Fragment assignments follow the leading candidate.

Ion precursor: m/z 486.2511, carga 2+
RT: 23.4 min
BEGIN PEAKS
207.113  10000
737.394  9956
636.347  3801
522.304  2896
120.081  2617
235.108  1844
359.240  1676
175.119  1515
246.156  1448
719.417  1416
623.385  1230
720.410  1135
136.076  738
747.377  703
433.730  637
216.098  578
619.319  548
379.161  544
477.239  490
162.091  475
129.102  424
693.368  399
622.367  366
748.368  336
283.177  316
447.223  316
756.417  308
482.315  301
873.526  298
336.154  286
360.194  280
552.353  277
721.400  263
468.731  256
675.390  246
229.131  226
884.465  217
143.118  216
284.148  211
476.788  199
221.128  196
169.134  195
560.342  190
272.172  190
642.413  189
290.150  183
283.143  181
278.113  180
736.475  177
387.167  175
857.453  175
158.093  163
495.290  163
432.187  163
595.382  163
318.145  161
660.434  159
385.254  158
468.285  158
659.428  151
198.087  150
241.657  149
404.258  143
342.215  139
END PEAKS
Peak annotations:
175.119 → y_1
246.156 → y_2
359.240 → y_3
522.304 → y_4
636.347 → y_5
737.394 → y_6
884.465 → y_7
235.108 → b_2
336.154 → b_3
158.093 → y_1-NH3
229.131 → y_2-NH3
342.215 → y_3-NH3
619.319 → y_5-NH3
360.194 → y_6-H2O++
433.730 → y_7-H2O++
318.145 → b_3-H2O
432.187 → b_4-H2O
207.113 → a_2
198.087 → internal TN-H2O
216.098 → internal TN
278.113 → internal NY
379.161 → internal TNY
120.081 → Imm-F
136.076 → Imm-Y
Top candidate: SFTNYIAR [confident]
Calculated mass: 970.4872 Da
Matched intensity: 75%
Cleavages seen: 7 of 7
Protein: Tetratricopeptide TPR_2 repeat protein (Amuc_0544, B2UP12)
Protein positions: 518-525
Neutral mass: 970.488 Da
Residues the ladder does not order: none

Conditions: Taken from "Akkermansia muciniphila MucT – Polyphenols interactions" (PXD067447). Source species: Akkermansia muciniphila ATCC BAA-835. The sample: strain: MucT (ATCC BAA-835); material: cells; medium: basal medium; treatment: vehicle control; time: 12 h. The peptides result from digestion with trypsin. Precursors were fragmented using HCD; instrument: Orbitrap Exploris 480.